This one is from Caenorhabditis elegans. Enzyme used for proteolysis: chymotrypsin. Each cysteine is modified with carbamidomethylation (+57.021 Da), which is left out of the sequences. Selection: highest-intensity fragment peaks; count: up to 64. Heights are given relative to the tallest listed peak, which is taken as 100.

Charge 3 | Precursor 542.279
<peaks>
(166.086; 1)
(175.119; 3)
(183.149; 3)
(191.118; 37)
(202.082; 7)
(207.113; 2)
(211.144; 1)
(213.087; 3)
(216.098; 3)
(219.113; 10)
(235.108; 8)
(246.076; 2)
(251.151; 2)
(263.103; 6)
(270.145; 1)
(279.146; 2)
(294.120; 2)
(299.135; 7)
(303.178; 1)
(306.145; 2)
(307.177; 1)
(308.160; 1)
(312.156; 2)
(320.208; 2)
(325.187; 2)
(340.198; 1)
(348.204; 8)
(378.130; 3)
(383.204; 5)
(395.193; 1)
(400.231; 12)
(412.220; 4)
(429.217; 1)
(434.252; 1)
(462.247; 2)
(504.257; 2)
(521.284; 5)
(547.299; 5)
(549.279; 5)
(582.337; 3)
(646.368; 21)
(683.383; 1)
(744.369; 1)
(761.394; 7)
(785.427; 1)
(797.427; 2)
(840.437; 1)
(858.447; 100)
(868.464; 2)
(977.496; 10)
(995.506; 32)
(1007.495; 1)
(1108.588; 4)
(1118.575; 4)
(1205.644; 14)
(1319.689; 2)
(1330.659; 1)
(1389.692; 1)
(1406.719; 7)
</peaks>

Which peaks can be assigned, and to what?
175.119 y1+, 183.149 internal-PL-CO, 191.118 a2+, 202.082 internal-SN, 207.113 internal-FS-CO, 211.144 internal-PL, 213.087 internal-PD, 219.113 b2+, 235.108 internal-FS, 251.151 internal-LH, 299.135 internal-SNP, 303.178 y3+, 306.145 b3+, 312.156 internal-PDV, 325.187 internal-NPL, 348.204 internal-PLH, 383.204 y4-NH3+, 400.231 y4+, 412.220 internal-SNPL, 462.247 internal-NPLH, 547.299 y5+, 646.368 y6+, 744.369 y7-NH3+, 761.394 y7+, 840.437 y8-H2O+, 858.447 y8+, 977.496 y9-H2O+, 995.506 y9+, 1108.588 y10+, 1205.644 y11+, 1319.689 y12+, 1389.692 y13-NH3+, 1406.719 y13+

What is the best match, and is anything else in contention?
AFSNPLHPDVFPGAR
Est. probability: 0.99
Runners-up: n/a